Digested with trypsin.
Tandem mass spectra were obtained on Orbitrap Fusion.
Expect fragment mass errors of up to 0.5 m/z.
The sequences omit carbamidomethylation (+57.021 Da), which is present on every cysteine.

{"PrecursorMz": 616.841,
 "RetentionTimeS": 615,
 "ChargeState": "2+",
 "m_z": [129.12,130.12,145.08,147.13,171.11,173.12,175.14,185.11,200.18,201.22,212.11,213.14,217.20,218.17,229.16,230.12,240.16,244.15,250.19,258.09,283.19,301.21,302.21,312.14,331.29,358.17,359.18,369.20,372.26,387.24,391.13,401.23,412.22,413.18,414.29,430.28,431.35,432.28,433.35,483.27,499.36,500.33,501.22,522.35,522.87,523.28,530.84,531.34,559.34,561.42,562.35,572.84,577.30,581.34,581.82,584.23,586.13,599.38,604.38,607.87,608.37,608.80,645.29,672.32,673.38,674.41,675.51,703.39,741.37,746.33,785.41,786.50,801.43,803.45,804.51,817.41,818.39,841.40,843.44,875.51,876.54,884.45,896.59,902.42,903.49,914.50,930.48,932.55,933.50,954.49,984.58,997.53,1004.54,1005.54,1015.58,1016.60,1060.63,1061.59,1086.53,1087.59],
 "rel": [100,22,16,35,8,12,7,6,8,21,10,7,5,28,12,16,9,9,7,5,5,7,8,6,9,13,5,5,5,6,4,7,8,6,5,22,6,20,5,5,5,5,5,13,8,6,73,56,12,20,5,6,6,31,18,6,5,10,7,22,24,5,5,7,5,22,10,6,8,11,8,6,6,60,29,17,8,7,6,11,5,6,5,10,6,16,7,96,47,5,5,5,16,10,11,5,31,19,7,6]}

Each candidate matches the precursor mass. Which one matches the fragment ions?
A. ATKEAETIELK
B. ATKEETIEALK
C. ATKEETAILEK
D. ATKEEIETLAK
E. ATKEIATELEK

D

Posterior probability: 99%
Marked peaks: y1 at 147.13 | y2 at 218.17 | y3 at 331.29 | y4 at 432.28 | y5 at 561.42 | y6 at 674.41 | y7 at 803.45 | y8 at 932.55 | y9 at 1060.63 | y9 2+ at 530.84 | y10 2+ at 581.34 | b2 at 173.12 | b3 at 301.21 | b4 at 430.28 | b5 at 559.34 | b6 at 672.32 | b7 at 801.43 | b8 at 902.42 | b9 at 1015.58 | b10 at 1086.53 | y1-H2O at 129.12 | y2-H2O at 200.18 | y2-NH3 at 201.22 | y7-H2O at 785.41 | y8-H2O at 914.50 | b3-H2O at 283.19 | b4-H2O at 412.22 | b8-H2O at 884.45 | b9-H2O at 997.53 | a2 at 145.08 | precursor-H2O 2+ at 607.87 | b4 isotope at 431.35 | y4 isotope at 433.35 | y5 isotope at 562.35 | y6 isotope at 675.51 | y7 isotope at 804.51 | b8 isotope at 903.49 | y8 isotope at 933.50 | b9 isotope at 1016.60 | y9 isotope at 1061.59